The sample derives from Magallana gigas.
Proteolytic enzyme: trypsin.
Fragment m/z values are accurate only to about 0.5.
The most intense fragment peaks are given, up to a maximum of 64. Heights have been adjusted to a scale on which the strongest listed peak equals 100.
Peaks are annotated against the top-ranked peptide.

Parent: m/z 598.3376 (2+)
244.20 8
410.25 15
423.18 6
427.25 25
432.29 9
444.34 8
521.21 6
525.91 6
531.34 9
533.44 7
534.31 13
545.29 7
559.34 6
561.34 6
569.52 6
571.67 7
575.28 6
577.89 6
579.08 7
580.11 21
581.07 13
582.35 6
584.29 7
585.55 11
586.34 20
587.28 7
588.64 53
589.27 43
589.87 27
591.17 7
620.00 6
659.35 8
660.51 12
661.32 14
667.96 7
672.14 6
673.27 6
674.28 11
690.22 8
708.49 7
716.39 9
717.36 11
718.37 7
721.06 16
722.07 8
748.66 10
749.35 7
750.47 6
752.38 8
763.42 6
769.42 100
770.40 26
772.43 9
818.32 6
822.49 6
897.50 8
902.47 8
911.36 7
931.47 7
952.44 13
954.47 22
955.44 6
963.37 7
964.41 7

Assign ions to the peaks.
y2 +PK at 244.20; y4 +SL at 444.34; y7 +PEV at 769.42; y8 +Q at 897.50; y9 +G at 954.47; y10(2+) +I at 534.31; b5 at 427.25; b8 +PEV at 752.38; b10 +SL at 952.44; b5-NH3 at 410.25; precursor-H2O(2+) at 589.27; y7+i at 770.40; y9+i at 955.44

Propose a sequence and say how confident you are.
AGIGQPEVSLPK (confidence 0.99)

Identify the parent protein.
EH domain-binding protein 1 (A0A8W8ID40), residues 792 to 803; it is shared, with other genes numbering 2.

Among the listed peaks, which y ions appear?
y2, y4, y7, y8, y9 and y10.